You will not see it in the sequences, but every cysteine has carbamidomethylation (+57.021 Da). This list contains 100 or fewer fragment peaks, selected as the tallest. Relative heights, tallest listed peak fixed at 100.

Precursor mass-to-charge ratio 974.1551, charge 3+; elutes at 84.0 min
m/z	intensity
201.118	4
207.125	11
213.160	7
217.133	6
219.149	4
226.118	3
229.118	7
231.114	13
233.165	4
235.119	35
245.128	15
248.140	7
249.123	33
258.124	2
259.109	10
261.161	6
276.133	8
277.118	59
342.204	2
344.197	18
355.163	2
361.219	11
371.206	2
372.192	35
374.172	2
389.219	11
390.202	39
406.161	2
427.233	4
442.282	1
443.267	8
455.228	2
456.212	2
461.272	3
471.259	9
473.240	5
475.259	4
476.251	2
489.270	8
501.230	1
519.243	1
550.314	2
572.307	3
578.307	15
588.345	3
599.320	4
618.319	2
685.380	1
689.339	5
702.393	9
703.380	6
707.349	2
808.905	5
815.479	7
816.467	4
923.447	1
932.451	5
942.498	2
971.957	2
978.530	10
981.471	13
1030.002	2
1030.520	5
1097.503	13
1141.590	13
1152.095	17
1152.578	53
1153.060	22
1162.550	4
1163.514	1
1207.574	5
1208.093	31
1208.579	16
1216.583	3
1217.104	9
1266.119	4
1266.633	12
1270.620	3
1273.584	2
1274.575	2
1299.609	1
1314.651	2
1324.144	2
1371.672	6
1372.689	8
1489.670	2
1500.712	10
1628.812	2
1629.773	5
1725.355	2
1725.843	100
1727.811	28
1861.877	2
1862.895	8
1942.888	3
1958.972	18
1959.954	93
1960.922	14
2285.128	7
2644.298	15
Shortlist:
1. QFLVEPFVPHPQ[Deamidated]ETEYYININSVR	fair
2. Q[Deamidated]FLVEPFVPHPQETEYYININSVR	speculative
Localization is not certain.
Species: Sordaria macrospora; Observed mass: 2919.443 Da
Explained peaks (best match):
361.219 → y3
475.259 → y4
588.345 → y5
702.393 → y6
815.479 → y7
978.530 → y8
1141.590 → y9
1270.620 → y10
1371.672 → y11
1500.712 → y12
1629.773 → y13
932.451 → y15^2
1960.922 → y16
1030.520 → y17^2
1152.578 → y19^2
1217.104 → y20^2
1266.633 → y21^2
276.133 → b2
389.219 → b3
1942.888 → b16
971.957 → b16^2
1324.144 → b22^2
344.197 → y3-NH3
923.447 → y15-H2O^2
1208.093 → y20-H2O^2
1208.579 → y20-NH3^2
1314.651 → y22-NH3^2
258.124 → b2-H2O
259.109 → b2-NH3
371.206 → b3-H2O
372.192 → b3-NH3
471.259 → b4-NH3
599.320 → b5-H2O
942.498 → b8-H2O
248.140 → a2
342.204 → int LVE
374.172 → int EPF
473.240 → int VEPF
489.270 → int FLVE
578.307 → int PFVPH

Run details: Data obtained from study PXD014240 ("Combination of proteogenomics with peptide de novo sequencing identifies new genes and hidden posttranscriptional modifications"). Organism: Sordaria macrospora. Experimental condition: strain: R19027 (wild type); genotype: wild type; genome: PRJNA391581; material: mycelium; time: 7 days; medium: BMM liquid medium; method: trypsin digestion, pH 8. The protease here was trypsin.